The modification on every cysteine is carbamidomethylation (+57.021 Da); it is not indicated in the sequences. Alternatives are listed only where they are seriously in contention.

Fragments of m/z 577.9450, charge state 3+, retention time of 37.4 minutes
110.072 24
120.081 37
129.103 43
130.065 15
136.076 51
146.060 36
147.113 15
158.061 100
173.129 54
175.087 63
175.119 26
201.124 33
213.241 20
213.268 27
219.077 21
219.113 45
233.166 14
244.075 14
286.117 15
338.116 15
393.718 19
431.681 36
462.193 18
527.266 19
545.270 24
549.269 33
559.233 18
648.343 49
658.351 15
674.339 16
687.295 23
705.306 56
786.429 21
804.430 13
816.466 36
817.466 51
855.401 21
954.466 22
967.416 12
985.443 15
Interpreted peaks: y1+ (147.113) | y4+ (549.269) | y5+ (648.343) | y7+ (804.430) | y1-H2O+ (129.103) | y7-H2O+ (786.429) | y7-H2O++ (393.718) | b10-H2O+ (967.416) | immonium H (110.072)
Top candidate: SSLEHESASGVVECLK
Posterior probability: 0.90
Mods: only the fixed ones; Calculated monoisotopic mass: 1730.8145 Da; Precursor mass error: -0.8 ppm; Matched intensity: 19%; Bonds covered: 4 of 15; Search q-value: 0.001; Protein: Isocitrate dehydrogenase [NAD] subunit, mitochondrial (idh3g, F1QZA4); Location: 173-188; Taxon: Danio rerio; Observed mass: 1730.813 Da; Residues whose order the peaks leave open: S1-S9, G10-V11, E13-L15

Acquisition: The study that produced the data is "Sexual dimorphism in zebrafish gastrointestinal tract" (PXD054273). The sample originates from Danio rerio. Sample details: material: gastrointestinal tract. The sample was digested using trypsin. For these measurements the instrument was Q Exactive HF and fragmentation was done by HCD.